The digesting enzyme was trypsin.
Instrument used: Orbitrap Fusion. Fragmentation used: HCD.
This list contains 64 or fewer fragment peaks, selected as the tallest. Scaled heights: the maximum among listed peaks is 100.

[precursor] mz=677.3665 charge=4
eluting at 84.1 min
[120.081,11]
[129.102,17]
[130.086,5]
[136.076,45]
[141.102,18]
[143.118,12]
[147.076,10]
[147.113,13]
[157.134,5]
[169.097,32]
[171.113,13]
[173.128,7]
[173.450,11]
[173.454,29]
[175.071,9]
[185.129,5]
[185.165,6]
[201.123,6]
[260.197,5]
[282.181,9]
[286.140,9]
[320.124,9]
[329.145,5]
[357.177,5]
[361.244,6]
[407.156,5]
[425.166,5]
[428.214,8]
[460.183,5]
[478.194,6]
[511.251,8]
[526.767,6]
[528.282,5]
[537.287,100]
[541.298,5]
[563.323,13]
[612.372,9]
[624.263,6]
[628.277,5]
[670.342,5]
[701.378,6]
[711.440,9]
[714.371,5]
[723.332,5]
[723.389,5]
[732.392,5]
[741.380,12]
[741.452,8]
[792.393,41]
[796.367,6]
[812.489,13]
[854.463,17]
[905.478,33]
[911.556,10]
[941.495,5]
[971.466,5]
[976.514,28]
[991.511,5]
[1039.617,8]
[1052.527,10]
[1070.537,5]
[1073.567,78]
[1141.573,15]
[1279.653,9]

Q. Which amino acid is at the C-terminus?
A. K = lysine.

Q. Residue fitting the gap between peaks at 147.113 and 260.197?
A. gap=113.084; residue=leucine or isoleucine (L/I); residue mass=113.084

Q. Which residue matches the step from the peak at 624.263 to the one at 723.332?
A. Between the peaks lies a gap of 99.069, matching valine (V), for which the residue mass is 99.068.

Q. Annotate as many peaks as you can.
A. [(147.113, "y1"), (260.197, "y2"), (361.244, "y3"), (563.323, "y5"), (792.393, "y7"), (905.478, "y8"), (976.514, "y9"), (1073.567, "y10"), (537.287, "y10++"), (175.071, "b2"), (425.166, "b4"), (624.263, "b7"), (723.332, "b8"), (1279.653, "b13"), (732.392, "b15++"), (129.102, "y1-H2O"), (130.086, "y1-NH3"), (528.282, "y10-H2O++"), (320.124, "b3-H2O"), (407.156, "b4-H2O"), (478.194, "b5-H2O"), (723.389, "b15-H2O++"), (147.076, "a2"), (141.102, "PA-CO internal"), (143.118, "AV-CO internal"), (157.134, "LA-CO internal"), (169.097, "PA internal"), (171.113, "AV internal"), (173.128, "VT-CO internal"), (185.129, "LA internal"), (201.123, "VT internal"), (282.181, "PAI internal"), (511.251, "PAIND internal"), (136.076, "Y immonium")]

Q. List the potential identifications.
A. SSYSAGAVTVDKLLAAVPAINDMATIK (confidence 0.99)

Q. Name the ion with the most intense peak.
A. Ion y10++ is the peak at m/z 537.287: the last 10 residues (PAINDMATIK), charge 2+.

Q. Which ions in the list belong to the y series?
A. y1, y2, y3, y5, y7, y8, y9 and y10.